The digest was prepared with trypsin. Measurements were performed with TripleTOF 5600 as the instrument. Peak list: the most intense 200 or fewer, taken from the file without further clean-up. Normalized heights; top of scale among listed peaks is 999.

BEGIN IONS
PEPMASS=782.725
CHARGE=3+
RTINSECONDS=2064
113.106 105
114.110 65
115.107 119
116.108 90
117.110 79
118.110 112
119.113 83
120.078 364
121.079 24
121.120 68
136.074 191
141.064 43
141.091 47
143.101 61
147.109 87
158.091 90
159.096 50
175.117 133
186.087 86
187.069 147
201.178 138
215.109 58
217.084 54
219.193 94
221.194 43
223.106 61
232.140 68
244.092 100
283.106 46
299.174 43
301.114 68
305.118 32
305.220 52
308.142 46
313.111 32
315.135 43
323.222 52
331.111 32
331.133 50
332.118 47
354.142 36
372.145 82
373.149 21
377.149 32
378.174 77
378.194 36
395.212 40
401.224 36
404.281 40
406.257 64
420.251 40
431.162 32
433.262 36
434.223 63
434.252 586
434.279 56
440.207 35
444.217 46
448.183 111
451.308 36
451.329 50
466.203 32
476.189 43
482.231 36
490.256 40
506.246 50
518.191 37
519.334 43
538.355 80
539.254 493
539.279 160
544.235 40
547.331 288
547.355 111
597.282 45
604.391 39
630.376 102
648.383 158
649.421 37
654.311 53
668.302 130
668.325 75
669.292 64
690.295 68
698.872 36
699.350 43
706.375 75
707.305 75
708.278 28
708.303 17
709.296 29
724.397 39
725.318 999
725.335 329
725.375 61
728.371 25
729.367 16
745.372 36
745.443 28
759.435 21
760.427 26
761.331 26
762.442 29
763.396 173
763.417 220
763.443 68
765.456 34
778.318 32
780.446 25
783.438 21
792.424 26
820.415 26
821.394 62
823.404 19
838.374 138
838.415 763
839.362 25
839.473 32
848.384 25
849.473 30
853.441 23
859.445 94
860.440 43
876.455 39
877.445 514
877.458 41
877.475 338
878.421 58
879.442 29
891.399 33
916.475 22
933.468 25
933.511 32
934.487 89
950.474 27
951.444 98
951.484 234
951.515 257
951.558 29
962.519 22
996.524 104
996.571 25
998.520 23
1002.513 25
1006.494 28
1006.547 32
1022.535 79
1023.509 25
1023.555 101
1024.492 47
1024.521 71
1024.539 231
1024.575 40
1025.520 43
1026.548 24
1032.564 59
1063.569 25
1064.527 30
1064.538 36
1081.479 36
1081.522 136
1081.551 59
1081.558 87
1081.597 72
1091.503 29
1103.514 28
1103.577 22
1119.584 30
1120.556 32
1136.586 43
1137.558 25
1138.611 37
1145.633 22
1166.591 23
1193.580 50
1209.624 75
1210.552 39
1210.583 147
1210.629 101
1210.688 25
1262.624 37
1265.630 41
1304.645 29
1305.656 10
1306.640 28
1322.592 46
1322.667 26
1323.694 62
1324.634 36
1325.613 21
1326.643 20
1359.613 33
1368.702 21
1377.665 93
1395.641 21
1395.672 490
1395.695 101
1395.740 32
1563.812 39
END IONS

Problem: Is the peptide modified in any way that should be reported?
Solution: Yes. Reportable: an iTRAQ 8-plex tag on the N-terminus.

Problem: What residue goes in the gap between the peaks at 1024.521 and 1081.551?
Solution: The spacing of 57.030 matches glycine (G), whose residue mass is 57.021.

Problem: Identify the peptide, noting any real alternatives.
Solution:
  [+304.2054]-EITDNFGENALIGEGSYGR (secure, 99%)

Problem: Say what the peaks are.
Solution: tag reporter at 113.106, tag reporter at 114.110, tag reporter at 115.107, tag reporter at 116.108, tag reporter at 117.110, tag reporter at 118.110, tag reporter at 119.113, tag reporter at 121.120, immonium Y at 136.074, y1-NH3+ at 158.091, y1+ at 175.117, internal NA at 186.087, y2+ at 232.140, internal EN at 244.092, internal GEN-H2O at 283.106, internal GEN at 301.114, y3-NH3+ at 378.174, a1+ at 406.257, b1+ at 434.252, internal NFGE at 448.183, y4+ at 482.231, a2+ at 519.334, y5+ at 539.254, b2+ at 547.331, b3-H2O+ at 630.376, b3+ at 648.383, y6+ at 668.302, y7-H2O+ at 707.305, y7-H2O+ 13C at 708.303, y7+ at 725.318, b4+ at 763.417, y8-NH3+ at 821.394, y8+ at 838.415, b5-H2O+ at 859.445, b5+ at 877.458, y17-H2O++ at 891.399, y9-H2O+ at 933.468, y9+ at 951.484, a6+ at 996.524, y10+ at 1022.535, b6+ at 1024.521, b6+ 13C at 1025.520, b7-NH3+ at 1064.527, b7+ at 1081.551, y11+ at 1136.586, b8-NH3+ at 1193.580, b8+ at 1210.583, y12+ at 1265.630, y13-H2O+ at 1304.645, y13-H2O+ 13C at 1305.656, b9-H2O+ at 1306.640, b9+ at 1324.634, b10-H2O+ at 1377.665, b10+ at 1395.672

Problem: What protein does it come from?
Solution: non-specific serine/threonine protein kinase (Ahy_B06g080774, A0A444YIX7), residues 157 to 175; the same sequence is also encoded elsewhere (other genes: 1).

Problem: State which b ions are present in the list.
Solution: b1, b2, b3, b4, b5, b6, b7, b8, b9 and b10.

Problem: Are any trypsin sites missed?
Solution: The peptide contains none.

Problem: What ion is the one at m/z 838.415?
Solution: The signal at m/z 838.415 corresponds to y8+, namely the last 8 residues (IGEGSYGR), charge 1+.